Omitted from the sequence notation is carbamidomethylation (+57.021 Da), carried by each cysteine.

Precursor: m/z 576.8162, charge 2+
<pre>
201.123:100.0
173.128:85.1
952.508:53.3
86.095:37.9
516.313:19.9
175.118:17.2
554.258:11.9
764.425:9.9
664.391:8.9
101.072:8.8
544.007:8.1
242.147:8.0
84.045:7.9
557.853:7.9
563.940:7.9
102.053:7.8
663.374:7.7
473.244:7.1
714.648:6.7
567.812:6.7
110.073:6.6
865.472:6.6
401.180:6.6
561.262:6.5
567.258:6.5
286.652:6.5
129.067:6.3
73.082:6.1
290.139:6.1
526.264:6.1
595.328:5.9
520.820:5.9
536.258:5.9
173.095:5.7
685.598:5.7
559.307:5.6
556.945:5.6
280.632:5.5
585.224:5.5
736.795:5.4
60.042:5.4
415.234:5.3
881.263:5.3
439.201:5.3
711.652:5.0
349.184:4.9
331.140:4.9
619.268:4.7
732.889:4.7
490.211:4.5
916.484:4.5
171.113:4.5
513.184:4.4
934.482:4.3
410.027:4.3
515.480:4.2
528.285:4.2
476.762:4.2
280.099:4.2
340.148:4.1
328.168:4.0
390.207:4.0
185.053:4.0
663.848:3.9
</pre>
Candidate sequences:
1) TVSTTFLIDR - confident, 99%
Modified residues: none
Molecular formula: C51H85N13O17
Mass error: -0.7 ppm
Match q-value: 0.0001
Protein match: Phosphoglucomutase (pmm, I3R131)
Taxon: Haloferax mediterranei
Observed mass: 1151.618 Da
Residues whose order the peaks leave open: T1-V2, L7-D9
Peak assignments: 86.095 L/I immonium, 173.128 a2, 175.118 y1, 201.123 b2, 476.762 y8(2+), 516.313 y4, 567.812 precursor-H2O(2+), 663.374 y5, 764.425 y6, 865.472 y7, 934.482 y8-H2O, 952.508 y8

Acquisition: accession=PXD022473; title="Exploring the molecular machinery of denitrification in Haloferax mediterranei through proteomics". Species sampled: Haloferax mediterranei ATCC 33500. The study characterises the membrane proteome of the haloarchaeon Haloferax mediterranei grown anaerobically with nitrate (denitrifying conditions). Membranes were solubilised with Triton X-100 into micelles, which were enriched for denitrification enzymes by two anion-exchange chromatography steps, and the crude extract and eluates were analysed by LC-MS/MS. Cleaved with trypsin. The technique used to fragment the peptides was CID.